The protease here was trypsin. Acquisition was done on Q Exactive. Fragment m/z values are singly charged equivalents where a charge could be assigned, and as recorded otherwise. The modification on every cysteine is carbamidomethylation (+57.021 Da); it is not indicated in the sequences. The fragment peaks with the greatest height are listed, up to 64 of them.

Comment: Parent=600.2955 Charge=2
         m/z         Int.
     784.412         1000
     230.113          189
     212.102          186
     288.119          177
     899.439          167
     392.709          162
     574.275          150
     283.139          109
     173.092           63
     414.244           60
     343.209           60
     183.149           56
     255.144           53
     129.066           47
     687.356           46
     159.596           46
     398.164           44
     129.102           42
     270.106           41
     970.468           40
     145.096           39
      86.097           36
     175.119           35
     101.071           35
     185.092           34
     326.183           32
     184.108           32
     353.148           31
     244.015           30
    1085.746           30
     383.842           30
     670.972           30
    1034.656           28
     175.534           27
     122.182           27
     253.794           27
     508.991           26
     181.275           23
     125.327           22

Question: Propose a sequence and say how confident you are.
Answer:
* GATADPLCAPAR: very high

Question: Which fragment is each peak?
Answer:
mz,ion
86.097,imm. L/I
101.071,a(2)
129.066,b(2)
145.096,AT-CO internal
173.092,AT internal
175.119,y(1)
212.102,b(3)-H2O
230.113,b(3)
270.106,TAD-H2O internal
283.139,b(4)-H2O
288.119,TAD internal
326.183,y(3)-NH3
343.209,y(3)
392.709,y(7)++
398.164,b(5)-H2O
414.244,y(4)
574.275,y(5)
687.356,y(6)
784.412,y(7)
899.439,y(8)
970.468,y(9)

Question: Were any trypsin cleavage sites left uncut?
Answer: Count: 0.

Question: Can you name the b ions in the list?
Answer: b2 and b3.